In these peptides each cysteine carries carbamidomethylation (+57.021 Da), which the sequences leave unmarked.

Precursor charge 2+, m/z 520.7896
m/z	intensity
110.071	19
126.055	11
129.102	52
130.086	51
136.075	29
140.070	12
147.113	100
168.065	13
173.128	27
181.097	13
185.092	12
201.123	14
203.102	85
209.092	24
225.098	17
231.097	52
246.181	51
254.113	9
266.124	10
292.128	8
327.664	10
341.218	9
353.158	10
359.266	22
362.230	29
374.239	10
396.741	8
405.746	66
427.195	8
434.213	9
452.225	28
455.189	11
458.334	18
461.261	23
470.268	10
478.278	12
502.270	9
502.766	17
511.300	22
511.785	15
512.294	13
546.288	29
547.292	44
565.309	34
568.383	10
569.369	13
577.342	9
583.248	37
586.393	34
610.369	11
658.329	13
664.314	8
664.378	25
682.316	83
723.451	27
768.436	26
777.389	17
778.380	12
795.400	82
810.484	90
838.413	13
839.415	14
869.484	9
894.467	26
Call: TESHQVLVK
Assignment confidence: near certain, 99%
PTMs: none; Precursor error: -1.5 ppm; Matched intensity: 70%; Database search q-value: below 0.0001; Species: Flavobacterium johnsoniae; Stretches of unproven order: none
Peaks accounted for:
110.071	19	imm H
126.055	11	unassigned
129.102	52	y1-H2O
130.086	51	y1-NH3
136.075	29	unassigned
140.070	12	unassigned
147.113	100	y1
168.065	13	unassigned
173.128	27	unassigned
181.097	13	unassigned
185.092	12	unassigned
201.123	14	unassigned
203.102	85	a2
209.092	24	unassigned
225.098	17	internal-SH
231.097	52	b2
246.181	51	y2
254.113	9	unassigned
266.124	10	internal-HQ
292.128	8	b5(2+)
327.664	10	unassigned
341.218	9	internal-QVL
353.158	10	internal-SHQ
359.266	22	y3
362.230	29	y6(2+)
374.239	10	unassigned
396.741	8	y7-H2O(2+)
405.746	66	y7(2+)
427.195	8	a4
434.213	9	unassigned
452.225	28	internal-SHQV
455.189	11	b4
458.334	18	y4
461.261	23	y8-H2O(2+)
470.268	10	y8(2+)
478.278	12	internal-HQVL
502.270	9	unassigned
502.766	17	unassigned
511.300	22	unassigned
511.785	15	parent-H2O(2+)
512.294	13	unassigned
546.288	29	unassigned
547.292	44	unassigned
565.309	34	unassigned
568.383	10	unassigned
569.369	13	y5-NH3
577.342	9	unassigned
583.248	37	b5
586.393	34	y5
610.369	11	unassigned
658.329	13	unassigned
664.314	8	unassigned
664.378	25	unassigned
682.316	83	b6
723.451	27	y6
768.436	26	unassigned
777.389	17	b7-H2O
778.380	12	b7-NH3
795.400	82	b7
810.484	90	y7
838.413	13	unassigned
839.415	14	unassigned
869.484	9	unassigned
894.467	26	b8

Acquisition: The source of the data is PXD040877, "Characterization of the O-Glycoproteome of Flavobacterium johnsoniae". The specimen is from Flavobacterium johnsoniae UW101. Sample details: strain: UW101; extract: SDS-PAGE gel bands, trypsin digest. Protease for the digest: trypsin. The instrument used was Orbitrap Fusion Lumos.